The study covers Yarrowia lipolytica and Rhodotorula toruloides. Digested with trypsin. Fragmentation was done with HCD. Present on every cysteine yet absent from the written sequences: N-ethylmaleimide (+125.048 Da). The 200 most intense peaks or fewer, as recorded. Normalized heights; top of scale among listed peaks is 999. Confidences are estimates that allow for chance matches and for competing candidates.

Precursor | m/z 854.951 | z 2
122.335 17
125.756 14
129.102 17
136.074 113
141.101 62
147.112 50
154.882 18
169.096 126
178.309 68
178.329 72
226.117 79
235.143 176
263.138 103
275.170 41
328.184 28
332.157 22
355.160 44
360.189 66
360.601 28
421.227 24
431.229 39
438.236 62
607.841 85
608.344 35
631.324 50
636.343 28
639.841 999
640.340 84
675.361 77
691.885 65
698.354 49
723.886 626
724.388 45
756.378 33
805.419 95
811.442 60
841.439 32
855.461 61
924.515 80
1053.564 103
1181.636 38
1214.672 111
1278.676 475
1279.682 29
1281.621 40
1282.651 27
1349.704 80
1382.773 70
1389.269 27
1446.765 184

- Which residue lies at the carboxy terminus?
  K, lysine.

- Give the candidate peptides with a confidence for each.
  VYPAPQELLM(ox)IYQK, 99%

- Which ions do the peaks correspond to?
  639.841 = y10^2, 723.886 = y12^2, 1278.676 = y10, 1446.765 = y12, 235.143 = a2, 169.096 = PA internal, 136.074 = imm Y, 1214.672 = y10-CH4SO, 263.138 = b2, 1053.564 = y8, 805.419 = y13^2, 607.841 = y10-CH4SO^2, 640.340 = y10^2 iso1, 924.515 = y7, 1349.704 = y11, 226.117 = PQ internal, 675.361 = y11^2, 1382.773 = y12-CH4SO, 360.189 = b3, 691.885 = y12-CH4SO^2, 438.236 = y3, 141.101 = PA-CO internal, 811.442 = y6, 147.112 = y1, 631.324 = y10-NH3^2, 698.354 = y5, 724.388 = y12^2 iso1, 355.160 = PQE internal, 275.170 = y2, 431.229 = b4, 1181.636 = y9, 608.344 = y10-CH4SO^2 iso1, 1279.682 = y10 iso1, 129.102 = y1-H2O

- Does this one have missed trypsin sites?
  No, none.

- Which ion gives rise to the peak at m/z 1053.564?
  It is y8 at m/z 1053.564: the last 8 residues (ELLMIYQK), charge 1+.